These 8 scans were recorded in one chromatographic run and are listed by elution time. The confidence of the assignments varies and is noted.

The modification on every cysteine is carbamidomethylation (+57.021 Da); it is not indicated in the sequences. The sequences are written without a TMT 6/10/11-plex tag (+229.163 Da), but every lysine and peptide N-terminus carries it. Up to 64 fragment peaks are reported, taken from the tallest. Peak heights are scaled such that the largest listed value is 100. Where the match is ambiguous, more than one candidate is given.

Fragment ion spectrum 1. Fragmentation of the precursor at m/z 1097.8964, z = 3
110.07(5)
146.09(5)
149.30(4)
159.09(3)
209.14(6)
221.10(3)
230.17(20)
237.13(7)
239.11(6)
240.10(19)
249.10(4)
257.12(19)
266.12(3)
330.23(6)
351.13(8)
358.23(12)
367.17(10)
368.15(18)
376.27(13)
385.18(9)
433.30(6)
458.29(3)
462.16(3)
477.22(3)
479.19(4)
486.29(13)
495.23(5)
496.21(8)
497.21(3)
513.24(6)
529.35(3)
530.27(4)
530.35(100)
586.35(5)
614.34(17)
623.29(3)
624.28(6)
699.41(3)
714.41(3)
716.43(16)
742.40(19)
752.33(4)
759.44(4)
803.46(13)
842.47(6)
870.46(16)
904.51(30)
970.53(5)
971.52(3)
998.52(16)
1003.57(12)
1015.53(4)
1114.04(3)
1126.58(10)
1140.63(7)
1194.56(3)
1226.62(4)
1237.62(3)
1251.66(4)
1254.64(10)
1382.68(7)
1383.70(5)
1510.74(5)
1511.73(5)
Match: QQQQQQQQQQQQQQQHVTSWPGK via the M+1 peak
Est. probability: 0.75
Also possible: none of these, 0.25
Explained peaks:
110.07(5) [imm. H]
146.09(5) [none]
149.30(4) [none]
159.09(3) [imm. W]
209.14(6) [internal-HV-CO]
221.10(3) [none]
230.17(20) [tag ion]
237.13(7) [internal-HV]
239.11(6) [none]
240.10(19) [none]
249.10(4) [none]
257.12(19) [internal-QQ]
266.12(3) [internal-QH]
330.23(6) [a1]
351.13(8) [none]
358.23(12) [b1]
367.17(10) [none]
368.15(18) [none]
376.27(13) [y1]
385.18(9) [internal-QQQ]
433.30(6) [y2]
458.29(3) [a2]
462.16(3) [none]
477.22(3) [none]
479.19(4) [none]
486.29(13) [b2]
495.23(5) [none]
496.21(8) [none]
497.21(3) [none]
513.24(6) [internal-QQQQ]
529.35(3) [none]
530.27(4) [none]
530.35(100) [y3]
586.35(5) [a3]
614.34(17) [b3]
623.29(3) [none]
624.28(6) [none]
699.41(3) [none]
714.41(3) [a4]
716.43(16) [y4]
742.40(19) [b4]
752.33(4) [none]
759.44(4) [none]
803.46(13) [y5]
842.47(6) [a5]
870.46(16) [b5]
904.51(30) [y6]
970.53(5) [a6]
971.52(3) [none]
998.52(16) [b6]
1003.57(12) [y7]
1015.53(4) [none]
1114.04(3) [none]
1126.58(10) [b7]
1140.63(7) [y8]
1194.56(3) [none]
1226.62(4) [none]
1237.62(3) [none]
1251.66(4) [y9-NH3]
1254.64(10) [b8]
1382.68(7) [b9]
1383.70(5) [none]
1510.74(5) [b10]
1511.73(5) [none]

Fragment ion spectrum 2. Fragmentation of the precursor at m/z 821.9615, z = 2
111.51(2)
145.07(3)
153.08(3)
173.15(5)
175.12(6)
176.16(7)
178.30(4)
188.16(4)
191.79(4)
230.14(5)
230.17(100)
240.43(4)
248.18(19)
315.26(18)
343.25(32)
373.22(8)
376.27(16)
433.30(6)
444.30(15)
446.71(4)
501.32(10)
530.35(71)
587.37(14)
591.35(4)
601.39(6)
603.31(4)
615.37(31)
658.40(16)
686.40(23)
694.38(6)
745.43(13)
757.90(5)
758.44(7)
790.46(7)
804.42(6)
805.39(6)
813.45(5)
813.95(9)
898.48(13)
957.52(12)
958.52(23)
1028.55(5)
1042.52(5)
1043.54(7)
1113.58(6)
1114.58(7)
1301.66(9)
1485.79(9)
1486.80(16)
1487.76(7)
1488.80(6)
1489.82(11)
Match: ITGNAPDSGAPGK
Est. probability: 0.99
Also possible: none in contention
Mods: only the fixed ones
Chemical formula: C65[13C]8H121N17[15N]2O23
Monoisotopic mass: 1641.9092 Da
Precursor error: -0.4 ppm
Share of listed intensity explained: 68%
Order not shown by the fragments: P6-D7
Explained peaks:
111.51(2) [none]
145.07(3) [none]
153.08(3) [none]
173.15(5) [none]
175.12(6) [none]
176.16(7) [none]
178.30(4) [none]
188.16(4) [none]
191.79(4) [none]
230.14(5) [none]
230.17(100) [tag ion]
240.43(4) [none]
248.18(19) [none]
315.26(18) [a1]
343.25(32) [b1]
373.22(8) [y6^2]
376.27(16) [y1]
433.30(6) [y2]
444.30(15) [b2]
446.71(4) [none]
501.32(10) [b3]
530.35(71) [y3]
587.37(14) [a4]
591.35(4) [none]
601.39(6) [y4]
603.31(4) [none]
615.37(31) [b4]
658.40(16) [y5]
686.40(23) [b5]
694.38(6) [none]
745.43(13) [y6]
757.90(5) [none]
758.44(7) [none]
790.46(7) [none]
804.42(6) [none]
805.39(6) [none]
813.45(5) [p-NH3^2]
813.95(9) [p-NH3^2+i]
898.48(13) [b7]
957.52(12) [y8]
958.52(23) [none]
1028.55(5) [y9]
1042.52(5) [b9]
1043.54(7) [none]
1113.58(6) [b10]
1114.58(7) [b10+i]
1301.66(9) [none]
1485.79(9) [none]
1486.80(16) [none]
1487.76(7) [none]
1488.80(6) [none]
1489.82(11) [none]

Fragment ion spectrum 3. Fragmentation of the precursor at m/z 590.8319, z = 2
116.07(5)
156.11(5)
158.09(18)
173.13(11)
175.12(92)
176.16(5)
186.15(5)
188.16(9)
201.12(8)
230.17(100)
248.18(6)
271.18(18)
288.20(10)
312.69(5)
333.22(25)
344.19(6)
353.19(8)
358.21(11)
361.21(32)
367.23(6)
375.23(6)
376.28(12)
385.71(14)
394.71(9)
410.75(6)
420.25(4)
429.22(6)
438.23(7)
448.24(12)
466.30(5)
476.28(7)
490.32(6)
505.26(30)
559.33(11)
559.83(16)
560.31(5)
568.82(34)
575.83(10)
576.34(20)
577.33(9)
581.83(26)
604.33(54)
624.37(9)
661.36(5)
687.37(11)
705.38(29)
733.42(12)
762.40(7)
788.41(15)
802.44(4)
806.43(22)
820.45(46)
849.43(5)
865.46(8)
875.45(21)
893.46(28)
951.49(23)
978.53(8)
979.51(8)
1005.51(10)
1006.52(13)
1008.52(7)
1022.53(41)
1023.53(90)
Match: MSGVTTSLR
Est. probability: 0.99
Also possible: none in contention
Mods: only the fixed ones
Chemical formula: C46[13C]4H90N13[15N]O16S
Monoisotopic mass: 1179.6484 Da
Precursor error: +0.7 ppm
Share of listed intensity explained: 62%
Order not shown by the fragments: none
Explained peaks:
116.07(5) [none]
156.11(5) [none]
158.09(18) [y1-NH3]
173.13(11) [internal-VT-CO]
175.12(92) [y1]
176.16(5) [none]
186.15(5) [none]
188.16(9) [none]
201.12(8) [internal-VT]
230.17(100) [tag ion]
248.18(6) [none]
271.18(18) [y2-NH3]
288.20(10) [y2]
312.69(5) [none]
333.22(25) [a1]
344.19(6) [none]
353.19(8) [none]
358.21(11) [y3-NH3]
361.21(32) [b1]
367.23(6) [none]
375.23(6) [y3]
376.28(12) [none]
385.71(14) [none]
394.71(9) [none]
410.75(6) [none]
420.25(4) [a2]
429.22(6) [none]
438.23(7) [none]
448.24(12) [b2]
466.30(5) [none]
476.28(7) [y4]
490.32(6) [none]
505.26(30) [b3]
559.33(11) [none]
559.83(16) [none]
560.31(5) [y5-NH3]
568.82(34) [none]
575.83(10) [none]
576.34(20) [a4]
577.33(9) [y5]
581.83(26) [p-H2O^2]
604.33(54) [b4]
624.37(9) [none]
661.36(5) [none]
687.37(11) [b5-H2O]
705.38(29) [b5]
733.42(12) [y7]
762.40(7) [none]
788.41(15) [b6-H2O]
802.44(4) [y8-H2O]
806.43(22) [b6]
820.45(46) [y8]
849.43(5) [none]
865.46(8) [a7]
875.45(21) [b7-H2O]
893.46(28) [b7]
951.49(23) [none]
978.53(8) [none]
979.51(8) [none]
1005.51(10) [none]
1006.52(13) [none]
1008.52(7) [none]
1022.53(41) [none]
1023.53(90) [none]

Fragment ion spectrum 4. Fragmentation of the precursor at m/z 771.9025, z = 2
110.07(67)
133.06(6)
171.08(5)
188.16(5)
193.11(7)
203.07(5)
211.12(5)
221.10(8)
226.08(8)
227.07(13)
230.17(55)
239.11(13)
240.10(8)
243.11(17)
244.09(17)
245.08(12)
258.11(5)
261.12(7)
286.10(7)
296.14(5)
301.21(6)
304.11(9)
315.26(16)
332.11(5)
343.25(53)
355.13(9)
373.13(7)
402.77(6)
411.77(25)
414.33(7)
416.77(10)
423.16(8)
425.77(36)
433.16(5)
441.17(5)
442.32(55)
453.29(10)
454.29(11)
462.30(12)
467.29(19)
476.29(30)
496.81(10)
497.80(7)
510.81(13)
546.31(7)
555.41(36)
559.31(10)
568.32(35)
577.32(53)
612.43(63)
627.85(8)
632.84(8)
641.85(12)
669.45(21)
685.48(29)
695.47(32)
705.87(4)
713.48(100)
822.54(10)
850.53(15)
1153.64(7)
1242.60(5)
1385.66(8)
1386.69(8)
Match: LVLGTHTSDEQN
Est. probability: 0.99
Also possible: none in contention
Mods: only the fixed ones
Chemical formula: C62[13C]4H108N17[15N]O24
Monoisotopic mass: 1541.7888 Da
Precursor error: +1.0 ppm
Share of listed intensity explained: 82%
Order not shown by the fragments: S8-D9
Explained peaks:
110.07(67) [imm. H]
133.06(6) [y1]
171.08(5) [none]
188.16(5) [none]
193.11(7) [none]
203.07(5) [internal-SD]
211.12(5) [internal-TH-CO]
221.10(8) [internal-TH-H2O]
226.08(8) [none]
227.07(13) [internal-DE-H2O]
230.17(55) [tag ion]
239.11(13) [internal-TH]
240.10(8) [internal-EQ-H2O]
243.11(17) [y2-H2O]
244.09(17) [y2-NH3]
245.08(12) [internal-DE]
258.11(5) [internal-EQ]
261.12(7) [y2]
286.10(7) [internal-TSD-H2O]
296.14(5) [internal-GTH]
301.21(6) [none]
304.11(9) [internal-TSD]
315.26(16) [a1]
332.11(5) [internal-SDE]
343.25(53) [b1]
355.13(9) [none]
373.13(7) [y3-NH3]
402.77(6) [none]
411.77(25) [none]
414.33(7) [a2]
416.77(10) [b6-H2O^2]
423.16(8) [none]
425.77(36) [b6^2]
433.16(5) [internal-TSDE]
441.17(5) [internal-HTSD]
442.32(55) [b2]
453.29(10) [none]
454.29(11) [none]
462.30(12) [none]
467.29(19) [b7-H2O^2]
476.29(30) [b7^2]
496.81(10) [none]
497.80(7) [none]
510.81(13) [b8-H2O^2]
546.31(7) [none]
555.41(36) [b3]
559.31(10) [none]
568.32(35) [b9-H2O^2]
577.32(53) [b9^2]
612.43(63) [b4]
627.85(8) [none]
632.84(8) [b10-H2O^2]
641.85(12) [b10^2]
669.45(21) [none]
685.48(29) [a5]
695.47(32) [b5-H2O]
705.87(4) [b11^2]
713.48(100) [b5]
822.54(10) [a6]
850.53(15) [b6]
1153.64(7) [b9]
1242.60(5) [none]
1385.66(8) [none]
1386.69(8) [none]

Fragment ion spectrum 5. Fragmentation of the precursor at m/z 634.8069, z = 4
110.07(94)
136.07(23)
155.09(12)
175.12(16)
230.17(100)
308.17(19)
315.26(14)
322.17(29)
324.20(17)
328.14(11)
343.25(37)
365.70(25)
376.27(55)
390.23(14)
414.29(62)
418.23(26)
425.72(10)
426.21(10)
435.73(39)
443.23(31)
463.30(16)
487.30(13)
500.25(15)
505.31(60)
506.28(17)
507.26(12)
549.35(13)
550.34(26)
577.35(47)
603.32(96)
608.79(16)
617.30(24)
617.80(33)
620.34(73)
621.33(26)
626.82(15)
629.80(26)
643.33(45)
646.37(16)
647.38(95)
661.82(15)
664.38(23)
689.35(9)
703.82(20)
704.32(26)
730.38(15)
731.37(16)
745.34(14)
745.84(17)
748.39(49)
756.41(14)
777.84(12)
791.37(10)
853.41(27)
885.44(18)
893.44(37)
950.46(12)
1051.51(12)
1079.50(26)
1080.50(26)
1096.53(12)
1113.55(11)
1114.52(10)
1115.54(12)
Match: LAYSNDGEHWM[+15.9949]VHQDEK via the M+3 peak
Est. probability: 0.85
Also possible: none of these, 0.15
Mods: oxidation on M11
Chemical formula: C105[13C]8H167N27[15N]2O35S
Monoisotopic mass: 2532.2109 Da
Share of listed intensity explained: 54%
Order not shown by the fragments: N5-D6, W10-V12
Explained peaks:
110.07(94) [imm. H]
136.07(23) [imm. Y]
155.09(12) [none]
175.12(16) [none]
230.17(100) [tag ion]
308.17(19) [none]
315.26(14) [a1]
322.17(29) [none]
324.20(17) [none]
328.14(11) [none]
343.25(37) [b1]
365.70(25) [y4-H2O^2]
376.27(55) [y1]
390.23(14) [none]
414.29(62) [b2]
418.23(26) [none]
425.72(10) [none]
426.21(10) [none]
435.73(39) [none]
443.23(31) [y5^2]
463.30(16) [none]
487.30(13) [y2-H2O]
500.25(15) [none]
505.31(60) [y2]
506.28(17) [none]
507.26(12) [none]
549.35(13) [a3]
550.34(26) [none]
577.35(47) [b3]
603.32(96) [none]
608.79(16) [b9^2]
617.30(24) [none]
617.80(33) [none]
620.34(73) [y3]
621.33(26) [none]
626.82(15) [none]
629.80(26) [p-NH3^4]
643.33(45) [none]
646.37(16) [b4-H2O]
647.38(95) [none]
661.82(15) [none]
664.38(23) [b4]
689.35(9) [none]
703.82(20) [none]
704.32(26) [none]
730.38(15) [y4-H2O]
731.37(16) [y4-NH3]
745.34(14) [none]
745.84(17) [none]
748.39(49) [y4]
756.41(14) [none]
777.84(12) [none]
791.37(10) [none]
853.41(27) [none]
885.44(18) [y5]
893.44(37) [b6]
950.46(12) [b7]
1051.51(12) [a8]
1079.50(26) [b8]
1080.50(26) [b8+i]
1096.53(12) [none]
1113.55(11) [y7-H2O]
1114.52(10) [y7-NH3]
1115.54(12) [none]

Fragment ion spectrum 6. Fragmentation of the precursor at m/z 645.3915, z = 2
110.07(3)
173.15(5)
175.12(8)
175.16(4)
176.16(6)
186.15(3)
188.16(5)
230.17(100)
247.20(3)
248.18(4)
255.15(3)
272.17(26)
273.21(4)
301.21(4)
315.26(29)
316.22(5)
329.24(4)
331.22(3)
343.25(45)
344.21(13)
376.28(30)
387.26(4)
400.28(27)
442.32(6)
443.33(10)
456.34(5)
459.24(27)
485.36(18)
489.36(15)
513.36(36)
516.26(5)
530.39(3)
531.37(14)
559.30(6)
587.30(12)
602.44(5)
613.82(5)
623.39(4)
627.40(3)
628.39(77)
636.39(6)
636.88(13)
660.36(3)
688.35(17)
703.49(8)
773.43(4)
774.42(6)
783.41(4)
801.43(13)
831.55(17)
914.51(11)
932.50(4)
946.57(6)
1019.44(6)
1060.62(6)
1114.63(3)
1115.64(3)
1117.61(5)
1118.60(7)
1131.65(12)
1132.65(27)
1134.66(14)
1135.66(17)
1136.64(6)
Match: NDGATILK
Est. probability: 0.90
Also possible: none in contention
Mods: only the fixed ones
Chemical formula: C51[13C]8H102N12[15N]2O17
Monoisotopic mass: 1288.7756 Da
Precursor error: -5.6 ppm
Share of listed intensity explained: 39%
Order not shown by the fragments: none
Explained peaks:
110.07(3) [none]
173.15(5) [none]
175.12(8) [none]
175.16(4) [none]
176.16(6) [none]
186.15(3) [none]
188.16(5) [none]
230.17(100) [tag ion]
247.20(3) [none]
248.18(4) [none]
255.15(3) [none]
272.17(26) [none]
273.21(4) [none]
301.21(4) [none]
315.26(29) [none]
316.22(5) [a1]
329.24(4) [none]
331.22(3) [none]
343.25(45) [none]
344.21(13) [b1]
376.28(30) [y1]
387.26(4) [none]
400.28(27) [none]
442.32(6) [none]
443.33(10) [none]
456.34(5) [none]
459.24(27) [b2]
485.36(18) [none]
489.36(15) [y2]
513.36(36) [none]
516.26(5) [b3]
530.39(3) [none]
531.37(14) [none]
559.30(6) [a4]
587.30(12) [b4]
602.44(5) [y3]
613.82(5) [none]
623.39(4) [none]
627.40(3) [none]
628.39(77) [none]
636.39(6) [p-H2O^2]
636.88(13) [p-NH3^2]
660.36(3) [none]
688.35(17) [b5]
703.49(8) [y4]
773.43(4) [a6]
774.42(6) [none]
783.41(4) [b6-H2O]
801.43(13) [b6]
831.55(17) [y6]
914.51(11) [b7]
932.50(4) [none]
946.57(6) [y7]
1019.44(6) [none]
1060.62(6) [none]
1114.63(3) [none]
1115.64(3) [none]
1117.61(5) [none]
1118.60(7) [none]
1131.65(12) [none]
1132.65(27) [none]
1134.66(14) [none]
1135.66(17) [none]
1136.64(6) [none]

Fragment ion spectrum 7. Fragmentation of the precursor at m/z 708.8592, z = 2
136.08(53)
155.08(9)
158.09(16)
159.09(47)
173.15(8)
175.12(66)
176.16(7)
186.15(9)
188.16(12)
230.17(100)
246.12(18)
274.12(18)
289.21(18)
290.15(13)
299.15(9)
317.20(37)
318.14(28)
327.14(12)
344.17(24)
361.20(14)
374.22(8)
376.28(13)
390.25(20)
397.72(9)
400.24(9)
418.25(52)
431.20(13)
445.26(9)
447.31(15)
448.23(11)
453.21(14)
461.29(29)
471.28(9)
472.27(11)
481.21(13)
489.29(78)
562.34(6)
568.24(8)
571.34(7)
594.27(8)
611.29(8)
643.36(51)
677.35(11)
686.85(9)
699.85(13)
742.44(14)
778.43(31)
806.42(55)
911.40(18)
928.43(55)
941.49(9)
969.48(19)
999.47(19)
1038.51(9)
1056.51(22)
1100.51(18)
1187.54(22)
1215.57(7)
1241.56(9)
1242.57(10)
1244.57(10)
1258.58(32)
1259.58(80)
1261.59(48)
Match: STAPGYYSWR
Est. probability: 0.99
Also possible: none in contention
Mods: only the fixed ones
Chemical formula: C63[13C]4H94N15[15N]O18
Monoisotopic mass: 1415.7037 Da
Precursor error: +0.1 ppm
Share of listed intensity explained: 71%
Order not shown by the fragments: P4-G5
Explained peaks:
136.08(53) [imm. Y]
155.08(9) [internal-PG]
158.09(16) [y1-NH3]
159.09(47) [imm. W]
173.15(8) [none]
175.12(66) [y1]
176.16(7) [none]
186.15(9) [none]
188.16(12) [none]
230.17(100) [tag ion]
246.12(18) [internal-SW-CO]
274.12(18) [internal-SW]
289.21(18) [a1]
290.15(13) [none]
299.15(9) [none]
317.20(37) [b1]
318.14(28) [internal-PGY]
327.14(12) [none]
344.17(24) [y2-NH3]
361.20(14) [y2]
374.22(8) [none]
376.28(13) [none]
390.25(20) [a2]
397.72(9) [none]
400.24(9) [b2-H2O]
418.25(52) [b2]
431.20(13) [y3-NH3]
445.26(9) [none]
447.31(15) [none]
448.23(11) [y3]
453.21(14) [none]
461.29(29) [a3]
471.28(9) [b3-H2O]
472.27(11) [none]
481.21(13) [internal-PGYY]
489.29(78) [b3]
562.34(6) [none]
568.24(8) [internal-PGYYS]
571.34(7) [none]
594.27(8) [y4-NH3]
611.29(8) [y4]
643.36(51) [b5]
677.35(11) [none]
686.85(9) [none]
699.85(13) [p-H2O^2]
742.44(14) [none]
778.43(31) [a6]
806.42(55) [b6]
911.40(18) [y7-NH3]
928.43(55) [y7]
941.49(9) [a7]
969.48(19) [b7]
999.47(19) [y8]
1038.51(9) [b8-H2O]
1056.51(22) [b8]
1100.51(18) [y9]
1187.54(22) [none]
1215.57(7) [none]
1241.56(9) [none]
1242.57(10) [none]
1244.57(10) [none]
1258.58(32) [none]
1259.58(80) [none]
1261.59(48) [none]

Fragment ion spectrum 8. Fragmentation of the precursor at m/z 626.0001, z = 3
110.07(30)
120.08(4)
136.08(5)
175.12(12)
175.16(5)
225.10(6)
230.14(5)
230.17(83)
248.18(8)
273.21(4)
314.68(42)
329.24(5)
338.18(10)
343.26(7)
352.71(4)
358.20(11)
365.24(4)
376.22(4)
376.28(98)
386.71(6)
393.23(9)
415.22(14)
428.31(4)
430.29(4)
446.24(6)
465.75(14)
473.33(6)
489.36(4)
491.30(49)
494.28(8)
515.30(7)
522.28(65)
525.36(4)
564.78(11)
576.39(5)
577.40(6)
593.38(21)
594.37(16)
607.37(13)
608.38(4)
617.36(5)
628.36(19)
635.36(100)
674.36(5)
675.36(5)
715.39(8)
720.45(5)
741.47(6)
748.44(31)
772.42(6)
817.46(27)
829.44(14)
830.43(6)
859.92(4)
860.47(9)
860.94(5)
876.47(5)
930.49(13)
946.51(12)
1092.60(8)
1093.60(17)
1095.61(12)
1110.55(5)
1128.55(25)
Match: YELIS[-18.0106]ETGGSHDK
Est. probability: 0.85
Also possible: none of these, 0.15
Mods: dehydration on S5
Chemical formula: C77[13C]8H132N18[15N]2O27
Monoisotopic mass: 1874.9780 Da
Precursor error: +0.3 ppm
Share of listed intensity explained: 75%
Order not shown by the fragments: none
Explained peaks:
110.07(30) [imm. H]
120.08(4) [none]
136.08(5) [imm. Y]
175.12(12) [none]
175.16(5) [none]
225.10(6) [internal-SH]
230.14(5) [none]
230.17(83) [tag ion]
248.18(8) [none]
273.21(4) [none]
314.68(42) [y3^2]
329.24(5) [none]
338.18(10) [none]
343.26(7) [none]
352.71(4) [none]
358.20(11) [y4^2]
365.24(4) [a1]
376.22(4) [none]
376.28(98) [y1]
386.71(6) [y5^2]
393.23(9) [b1]
415.22(14) [y6^2]
428.31(4) [none]
430.29(4) [none]
446.24(6) [none]
465.75(14) [y7^2]
473.33(6) [none]
489.36(4) [none]
491.30(49) [y2]
494.28(8) [a2]
515.30(7) [none]
522.28(65) [b2]
525.36(4) [none]
564.78(11) [y9^2]
576.39(5) [none]
577.40(6) [none]
593.38(21) [none]
594.37(16) [none]
607.37(13) [a3]
608.38(4) [none]
617.36(5) [none]
628.36(19) [y3]
635.36(100) [b3]
674.36(5) [none]
675.36(5) [none]
715.39(8) [y4]
720.45(5) [a4]
741.47(6) [none]
748.44(31) [b4]
772.42(6) [y5]
817.46(27) [b5]
829.44(14) [y6]
830.43(6) [none]
859.92(4) [none]
860.47(9) [none]
860.94(5) [none]
876.47(5) [none]
930.49(13) [y7]
946.51(12) [b6]
1092.60(8) [none]
1093.60(17) [none]
1095.61(12) [none]
1110.55(5) [none]
1128.55(25) [y9]

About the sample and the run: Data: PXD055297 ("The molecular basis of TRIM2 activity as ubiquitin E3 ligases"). The study covers Homo sapiens and Mus musculus. Experimental condition: method: TMT isobaric labelling, high pH reversed-phase fractionation, nanoLC-MS/MS DDA; fraction: fraction 11. The enzyme used for digestion was trypsin. Fragmentation: HCD.